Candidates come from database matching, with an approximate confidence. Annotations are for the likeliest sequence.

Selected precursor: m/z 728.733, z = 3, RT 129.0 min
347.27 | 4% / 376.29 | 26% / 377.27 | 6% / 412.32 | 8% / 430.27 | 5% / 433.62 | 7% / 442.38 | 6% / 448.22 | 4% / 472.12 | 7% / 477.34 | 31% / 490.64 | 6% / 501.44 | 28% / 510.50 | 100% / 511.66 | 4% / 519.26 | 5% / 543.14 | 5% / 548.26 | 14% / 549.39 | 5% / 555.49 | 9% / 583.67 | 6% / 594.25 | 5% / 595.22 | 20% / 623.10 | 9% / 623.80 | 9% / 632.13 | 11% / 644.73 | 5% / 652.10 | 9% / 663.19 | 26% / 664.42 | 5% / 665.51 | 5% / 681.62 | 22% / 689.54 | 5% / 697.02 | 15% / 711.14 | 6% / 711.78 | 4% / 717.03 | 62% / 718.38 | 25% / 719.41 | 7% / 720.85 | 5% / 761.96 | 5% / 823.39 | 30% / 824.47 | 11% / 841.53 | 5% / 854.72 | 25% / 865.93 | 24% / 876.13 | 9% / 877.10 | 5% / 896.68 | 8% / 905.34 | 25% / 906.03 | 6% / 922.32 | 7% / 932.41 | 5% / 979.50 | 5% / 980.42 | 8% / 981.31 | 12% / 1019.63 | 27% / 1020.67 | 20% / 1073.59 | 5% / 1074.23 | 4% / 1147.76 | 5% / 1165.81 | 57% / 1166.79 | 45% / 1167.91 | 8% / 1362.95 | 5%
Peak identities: y1 376.29, y2 477.34, y3 548.26, y4 663.19, y5 823.39, y5(2+) 412.32, y6 922.32, y7 1019.63, y7(2+) 510.50, b2 442.38, b3 555.49, b4 718.38, b6 980.42, b7(2+) 519.26, b8 1165.81, b9(2+) 632.13, b10(2+) 681.62, b13(2+) 854.72, y7-H2O(2+) 501.44, b9-H2O(2+) 623.10, b14(2+) or y6-NH3 905.34, y1 iso1 377.27, y3 iso1 549.39, b4 iso1 719.41, y5 iso1 824.47, y7 iso1 1020.67, b8 iso1 1166.79
Match: [TMT6plex]-IVLYFDGQPVC[Carbamidomethyl]DATK[TMT6plex]
Confidence in the match: high, 99%
Runners-up: none close
PTMs: a TMT 6/10/11-plex tag on the N-terminus, carbamidomethylation on C11 and a TMT 6/10/11-plex tag on K15
Formula: C94[13C]8H160N20[15N]2O28S
Cleavages seen: 12 of 14
Protein match: Galectin (PAPYR_8067, A0ABQ8UE05)
Location: 335-349
Taxon: Paratrimastix pyriformis
Precursor neutral mass: 2183.177 Da

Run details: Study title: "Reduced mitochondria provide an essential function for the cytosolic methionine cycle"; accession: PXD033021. The specimen is from Paratrimastix pyriformis. Sample details: material: cells; tmt channels: differential centrifugation subcellular fractions (LOPIT). For digestion, trypsin was used. Acquisition: CID on Orbitrap Fusion. Fragment masses are of low resolution, good to about 0.5 m/z.